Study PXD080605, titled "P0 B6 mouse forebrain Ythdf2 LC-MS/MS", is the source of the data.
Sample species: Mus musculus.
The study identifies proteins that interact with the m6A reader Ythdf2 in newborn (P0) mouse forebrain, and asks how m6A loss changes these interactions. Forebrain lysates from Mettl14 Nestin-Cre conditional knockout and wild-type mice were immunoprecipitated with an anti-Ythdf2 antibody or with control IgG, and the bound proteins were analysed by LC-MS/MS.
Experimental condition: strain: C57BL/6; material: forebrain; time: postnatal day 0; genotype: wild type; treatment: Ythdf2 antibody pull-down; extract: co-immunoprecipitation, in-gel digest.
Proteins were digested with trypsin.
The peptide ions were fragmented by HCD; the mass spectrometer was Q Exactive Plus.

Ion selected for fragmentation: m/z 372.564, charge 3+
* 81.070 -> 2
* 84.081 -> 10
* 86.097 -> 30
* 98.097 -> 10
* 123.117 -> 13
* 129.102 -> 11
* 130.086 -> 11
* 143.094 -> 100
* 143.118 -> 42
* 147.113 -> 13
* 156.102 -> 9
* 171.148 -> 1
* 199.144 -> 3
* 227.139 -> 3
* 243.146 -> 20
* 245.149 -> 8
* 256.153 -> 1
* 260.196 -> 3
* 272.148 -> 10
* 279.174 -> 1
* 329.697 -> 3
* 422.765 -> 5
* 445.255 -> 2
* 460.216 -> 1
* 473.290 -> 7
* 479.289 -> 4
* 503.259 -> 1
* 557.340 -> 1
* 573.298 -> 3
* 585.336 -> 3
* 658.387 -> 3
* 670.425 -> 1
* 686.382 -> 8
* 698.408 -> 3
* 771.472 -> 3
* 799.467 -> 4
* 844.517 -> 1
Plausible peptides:
1. [Carbamidomethyl]-ITSDRLLIK: 75%
2. other: 25%
Identified fragments: 143.118 a_1 | 86.097 imm(L/I) | 147.113 y_1 | 130.086 y_1-NH3 | 129.102 y_1-H2O | 84.081 imm(K-NH3) | 473.290 y_8++ | 422.765 y_7++ | 260.196 y_2 | 460.216 int TSDR | 844.517 y_7